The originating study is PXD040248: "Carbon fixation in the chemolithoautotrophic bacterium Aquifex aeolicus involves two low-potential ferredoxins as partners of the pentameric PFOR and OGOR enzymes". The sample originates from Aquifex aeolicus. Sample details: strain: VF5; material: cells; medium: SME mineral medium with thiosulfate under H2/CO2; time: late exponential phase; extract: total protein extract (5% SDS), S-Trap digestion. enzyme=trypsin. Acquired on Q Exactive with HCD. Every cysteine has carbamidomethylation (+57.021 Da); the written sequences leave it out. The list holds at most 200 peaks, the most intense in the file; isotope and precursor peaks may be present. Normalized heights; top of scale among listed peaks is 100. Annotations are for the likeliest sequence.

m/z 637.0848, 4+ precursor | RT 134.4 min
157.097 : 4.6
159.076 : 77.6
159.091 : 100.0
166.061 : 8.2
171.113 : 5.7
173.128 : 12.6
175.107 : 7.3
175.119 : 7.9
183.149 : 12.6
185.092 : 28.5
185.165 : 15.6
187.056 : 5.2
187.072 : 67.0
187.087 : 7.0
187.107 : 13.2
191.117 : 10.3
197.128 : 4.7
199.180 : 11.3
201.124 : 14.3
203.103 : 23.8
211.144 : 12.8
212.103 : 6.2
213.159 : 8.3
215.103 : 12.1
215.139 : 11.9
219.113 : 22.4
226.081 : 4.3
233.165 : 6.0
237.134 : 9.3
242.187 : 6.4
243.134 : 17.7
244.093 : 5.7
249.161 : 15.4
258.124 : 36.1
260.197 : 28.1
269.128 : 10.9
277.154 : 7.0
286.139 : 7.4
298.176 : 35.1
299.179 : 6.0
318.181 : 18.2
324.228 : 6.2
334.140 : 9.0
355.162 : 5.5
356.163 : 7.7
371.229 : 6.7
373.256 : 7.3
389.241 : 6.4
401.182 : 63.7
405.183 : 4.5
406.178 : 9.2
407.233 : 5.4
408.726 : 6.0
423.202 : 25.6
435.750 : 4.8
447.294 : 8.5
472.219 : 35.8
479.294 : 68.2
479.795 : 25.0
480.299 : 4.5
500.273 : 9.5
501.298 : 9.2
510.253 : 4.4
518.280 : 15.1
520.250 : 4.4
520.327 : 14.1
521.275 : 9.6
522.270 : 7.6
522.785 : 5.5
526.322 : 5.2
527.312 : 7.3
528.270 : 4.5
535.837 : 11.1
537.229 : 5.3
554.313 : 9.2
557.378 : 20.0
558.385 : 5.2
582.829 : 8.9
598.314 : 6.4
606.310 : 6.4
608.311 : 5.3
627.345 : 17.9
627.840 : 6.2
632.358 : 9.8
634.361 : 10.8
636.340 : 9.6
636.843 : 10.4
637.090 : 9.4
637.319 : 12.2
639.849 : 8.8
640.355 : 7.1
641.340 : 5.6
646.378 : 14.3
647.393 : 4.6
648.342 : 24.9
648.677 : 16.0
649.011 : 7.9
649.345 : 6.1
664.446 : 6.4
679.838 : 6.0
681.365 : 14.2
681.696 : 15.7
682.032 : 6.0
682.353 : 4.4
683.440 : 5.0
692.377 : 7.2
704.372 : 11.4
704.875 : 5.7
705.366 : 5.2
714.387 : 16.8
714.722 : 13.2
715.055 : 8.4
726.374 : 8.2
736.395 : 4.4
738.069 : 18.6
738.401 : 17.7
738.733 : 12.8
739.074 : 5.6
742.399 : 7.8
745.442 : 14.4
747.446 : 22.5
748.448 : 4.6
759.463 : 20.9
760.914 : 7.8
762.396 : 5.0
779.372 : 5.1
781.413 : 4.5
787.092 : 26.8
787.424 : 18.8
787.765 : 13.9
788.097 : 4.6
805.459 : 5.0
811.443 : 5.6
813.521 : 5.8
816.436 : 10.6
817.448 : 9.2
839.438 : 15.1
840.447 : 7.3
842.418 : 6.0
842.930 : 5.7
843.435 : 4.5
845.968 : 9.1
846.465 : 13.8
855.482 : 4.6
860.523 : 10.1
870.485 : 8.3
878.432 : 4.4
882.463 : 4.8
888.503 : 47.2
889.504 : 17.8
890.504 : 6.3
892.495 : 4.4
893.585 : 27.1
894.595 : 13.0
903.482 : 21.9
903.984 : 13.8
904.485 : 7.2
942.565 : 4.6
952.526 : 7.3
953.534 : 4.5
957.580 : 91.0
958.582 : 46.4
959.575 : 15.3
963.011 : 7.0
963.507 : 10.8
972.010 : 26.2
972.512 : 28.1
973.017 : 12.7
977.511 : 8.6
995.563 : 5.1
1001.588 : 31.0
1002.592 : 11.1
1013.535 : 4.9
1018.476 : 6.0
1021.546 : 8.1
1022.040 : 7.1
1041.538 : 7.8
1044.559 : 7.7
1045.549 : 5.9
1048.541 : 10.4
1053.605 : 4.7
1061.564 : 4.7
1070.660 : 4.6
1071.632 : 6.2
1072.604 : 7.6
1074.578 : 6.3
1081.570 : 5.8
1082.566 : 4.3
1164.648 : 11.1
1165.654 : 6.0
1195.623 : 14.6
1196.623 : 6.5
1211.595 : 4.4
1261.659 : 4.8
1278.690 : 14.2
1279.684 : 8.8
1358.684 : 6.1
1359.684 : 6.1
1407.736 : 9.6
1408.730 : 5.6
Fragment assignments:
159.076  a2
187.072  b2
242.187  y2-H2O
260.197  y2
286.139  int. N(deam)GI
318.181  int. FAV
334.140  b3
371.229  y3-H2O
389.241  y3
423.202  int. HN(deam)GI
435.750  y7-H2O^2
500.273  y4-H2O
501.298  y8^2
518.280  y4
582.829  y9^2
637.090  precursor^4
639.849  y10^2
640.355  y10^2 iso1
646.378  y5
648.342  y16^3
648.677  y16^3 iso1
649.011  y16^3 iso2
649.345  y16^3 iso3
681.365  y17^3
681.696  y17^3 iso1
682.032  y17^3 iso2
704.372  y11^2
704.875  y11^2 iso1
714.387  y18^3
714.722  y18^3 iso1
715.055  y18^3 iso2
738.069  y19^3
738.401  y19^3 iso1
738.733  y19^3 iso2
739.074  y19^3 iso3
759.463  y6
760.914  y12^2
787.092  y20^3
787.424  y20^3 iso1
787.765  y20^3 iso2
788.097  y20^3 iso3
845.968  y14^2
846.465  y14^2 iso1
888.503  y7
889.504  y7 iso1
890.504  y7 iso2
903.482  y15^2
903.984  y15^2 iso1
904.485  y15^2 iso2
963.011  y16-H2O^2
963.507  y16-H2O^2 iso1
972.010  y16^2
972.512  y16^2 iso1
973.017  y16^2 iso2
1001.588  y8
1002.592  y8 iso1
1021.546  y17^2
1022.040  y17^2 iso1
1164.648  y9
1165.654  y9 iso1
1261.659  y10-NH3
1278.690  y10
1279.684  y10 iso1
1407.736  y11
1408.730  y11 iso1
ID: GEFAVVHN(deam)GIIENYLELKEELK
Match probability: 0.95
Mods: deamidation on N8; Elemental formula: C116H181N27O37; Explained intensity: 38%; Bonds covered: 18 of 21; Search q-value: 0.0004; Neutral mass: 2544.310 Da